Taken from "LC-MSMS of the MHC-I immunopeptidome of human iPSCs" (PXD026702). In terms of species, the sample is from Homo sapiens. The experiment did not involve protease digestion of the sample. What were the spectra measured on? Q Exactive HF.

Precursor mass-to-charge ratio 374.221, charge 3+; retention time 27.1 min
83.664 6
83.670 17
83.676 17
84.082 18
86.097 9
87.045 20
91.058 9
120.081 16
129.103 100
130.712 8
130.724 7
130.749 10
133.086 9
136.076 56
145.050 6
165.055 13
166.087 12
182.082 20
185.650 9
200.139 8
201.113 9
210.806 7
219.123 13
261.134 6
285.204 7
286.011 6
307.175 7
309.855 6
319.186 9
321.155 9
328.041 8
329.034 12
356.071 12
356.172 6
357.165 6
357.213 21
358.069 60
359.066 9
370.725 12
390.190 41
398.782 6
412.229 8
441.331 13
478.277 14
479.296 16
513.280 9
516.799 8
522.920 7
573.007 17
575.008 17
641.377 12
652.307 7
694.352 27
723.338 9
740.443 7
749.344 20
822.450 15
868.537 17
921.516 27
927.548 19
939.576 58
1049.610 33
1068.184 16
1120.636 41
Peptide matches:
1) AKVKQRIDY (confidence 99%)
Chemical formula: C50H85N15O14
Monoisotopic mass: 1119.6400 Da
Intensity explained: 27%
Organism: Homo sapiens
Interpreted peaks:
y1: 182.08
y5: 694.35
y6: 822.45
y7: 921.52
y8: 1049.61
b2: 200.14
b8: 939.58
y8-17^2: 516.80
QRID internal: 513.28
imm(K-17): 84.08
imm(L/I): 86.10
imm(Y): 136.08